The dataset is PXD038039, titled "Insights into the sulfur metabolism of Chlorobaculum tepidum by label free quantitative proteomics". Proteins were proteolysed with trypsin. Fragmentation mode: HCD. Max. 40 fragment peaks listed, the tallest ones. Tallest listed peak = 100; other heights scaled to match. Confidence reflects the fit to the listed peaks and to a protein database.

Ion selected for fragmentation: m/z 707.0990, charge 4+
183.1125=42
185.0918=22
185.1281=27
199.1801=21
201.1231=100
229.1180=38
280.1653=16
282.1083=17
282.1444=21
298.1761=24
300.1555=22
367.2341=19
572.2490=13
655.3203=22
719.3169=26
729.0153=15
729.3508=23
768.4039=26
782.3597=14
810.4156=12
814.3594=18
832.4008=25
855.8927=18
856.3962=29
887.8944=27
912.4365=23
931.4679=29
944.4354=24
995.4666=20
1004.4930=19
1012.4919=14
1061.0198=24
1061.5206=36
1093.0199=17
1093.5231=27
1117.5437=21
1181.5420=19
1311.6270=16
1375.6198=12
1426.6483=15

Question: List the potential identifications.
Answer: EVALLDPSIIFHDGHWYLFSYM[Oxidation]R (confidence 99%)

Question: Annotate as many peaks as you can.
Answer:
ion	m/z
internal-PS	185.0918
internal-AL	185.1281
a_2	201.1231
b_2	229.1180
internal-PSI-H2O	280.1653
b_3-H2O	282.1444
internal-PSI	298.1761
b_3	300.1555
y_4	572.2490
y_5-CH4SO	655.3203
y_5	719.3169
y_17+++	729.0153
y_17+++ 13C	729.3508
y_6-CH4SO	768.4039
y_12-CH4SO++	782.3597
y_12++	814.3594
y_6	832.4008
y_13-CH4SO++	855.8927
y_13-CH4SO++ 13C	856.3962
y_13++	887.8944
y_14-CH4SO++	912.4365
y_7-CH4SO	931.4679
y_14++	944.4354
y_7	995.4666
y_17-CH4SO++	1061.0198
y_17-CH4SO++ 13C	1061.5206
y_17++	1093.0199
y_17++ 13C	1093.5231
y_8-CH4SO	1117.5437
y_8	1181.5420
y_10-CH4SO	1311.6270
y_10	1375.6198
y_11-CH4SO	1426.6483

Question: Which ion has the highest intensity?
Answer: The peak at m/z 201.1231 comes from a_2, that is, the first 2 residues (EV), charge 1+, minus CO.

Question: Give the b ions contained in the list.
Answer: b2 and b3.

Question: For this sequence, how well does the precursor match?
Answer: Compared with the calculated m/z (707.0994), the error amounts to -0.5 ppm.

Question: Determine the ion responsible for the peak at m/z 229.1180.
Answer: The signal at m/z 229.1180 corresponds to b_2, namely the first 2 residues (EV), charge 1+.